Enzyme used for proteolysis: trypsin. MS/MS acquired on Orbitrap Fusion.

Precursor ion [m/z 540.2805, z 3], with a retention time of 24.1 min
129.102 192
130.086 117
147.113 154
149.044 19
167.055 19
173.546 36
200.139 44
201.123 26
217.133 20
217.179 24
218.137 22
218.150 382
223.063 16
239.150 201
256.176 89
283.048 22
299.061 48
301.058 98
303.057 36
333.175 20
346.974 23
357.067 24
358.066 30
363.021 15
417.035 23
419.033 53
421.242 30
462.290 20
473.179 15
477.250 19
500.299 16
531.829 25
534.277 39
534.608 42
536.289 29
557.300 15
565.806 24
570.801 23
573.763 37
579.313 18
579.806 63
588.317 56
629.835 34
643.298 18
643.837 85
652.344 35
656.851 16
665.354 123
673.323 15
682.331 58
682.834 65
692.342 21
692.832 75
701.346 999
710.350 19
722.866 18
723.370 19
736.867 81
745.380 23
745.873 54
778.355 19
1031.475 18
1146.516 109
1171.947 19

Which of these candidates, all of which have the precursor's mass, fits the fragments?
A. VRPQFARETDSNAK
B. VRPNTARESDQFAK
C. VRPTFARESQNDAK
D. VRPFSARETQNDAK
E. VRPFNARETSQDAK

Answer: E

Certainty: near certain
Explained peaks:
147.113	y1 +K
218.150	y2 +A
333.175	y3 +D
778.355	y7
682.331	y12^2+
256.176	b2 +VR
500.299	b4 +PF
421.242	b7^2+ +NAR
536.289	b9^2+ +ET
579.806	b10^2+ +S
643.837	b11^2+ +Q
701.346	b12^2+ +D
736.867	b13^2+ +A
129.102	y1-18
130.086	y1-17
200.139	y2-18
201.123	y2-17
673.323	y12-18^2+
239.150	b2-17
477.250	b8-17^2+
570.801	b10-18^2+
692.342	b12-18^2+
692.832	b12-17^2+
534.277	prec-18^3+
534.608	prec-17^3+
682.834	y12^2+ isotope